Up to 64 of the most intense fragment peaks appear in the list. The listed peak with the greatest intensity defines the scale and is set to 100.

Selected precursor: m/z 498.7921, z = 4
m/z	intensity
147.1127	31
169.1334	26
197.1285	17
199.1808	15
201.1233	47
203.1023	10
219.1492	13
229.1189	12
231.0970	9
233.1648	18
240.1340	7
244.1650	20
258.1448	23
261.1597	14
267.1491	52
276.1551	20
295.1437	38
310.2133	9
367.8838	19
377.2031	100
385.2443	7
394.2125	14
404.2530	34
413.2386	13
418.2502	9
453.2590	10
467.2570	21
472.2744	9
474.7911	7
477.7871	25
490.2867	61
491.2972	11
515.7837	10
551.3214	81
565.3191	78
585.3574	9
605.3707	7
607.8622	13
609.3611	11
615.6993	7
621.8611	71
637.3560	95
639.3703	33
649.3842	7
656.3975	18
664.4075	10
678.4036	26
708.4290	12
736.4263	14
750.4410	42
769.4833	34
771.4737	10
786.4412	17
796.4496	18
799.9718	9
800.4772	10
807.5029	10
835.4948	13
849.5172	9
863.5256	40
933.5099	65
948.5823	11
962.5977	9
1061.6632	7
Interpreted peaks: 147.1127: y1 +K; 276.1551: y2 +E; 377.2031: y3 +T; 490.2867: y4 +I; 637.3560: y5 +F; 750.4410: y6 +I; 863.5256: y7 +L; 962.5977: y8 +V; 799.9718: y13(2+); 615.6993: y15(3+) +FV; 295.1437: b2 +FF; 394.2125: b3 +V; 796.4496: b6 +VFR; 933.5099: b7 +H; 467.2570: b7(2+); 515.7837: b8(2+) +P; 565.3191: b9(2+) +V; 621.8611: b10(2+) +L; 678.4036: b11(2+) +I; 258.1448: y2-18; 472.2744: y4-18; 267.1491: a2; 169.1334: internal PV-28; 197.1285: internal PV; 203.1023: internal TE-28; 231.0970: internal TE; 233.1648: internal IF-28; 261.1597: internal IF; 310.2133: internal PVL; 800.4772: y13(2+) isotope
Sequence: FFVVFRHPVLIFITEK, 99%
Calculated mass: 1991.1397 Da; Error: -0.2 ppm; Bond coverage: 13 of 15; Protein match: Nucleolar protein 11 (NOL11, Q9H8H0); Taxon: Homo sapiens

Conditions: Sample from Homo sapiens. The protein sample was treated with trypsin for digestion. Fragmentation type: HCD.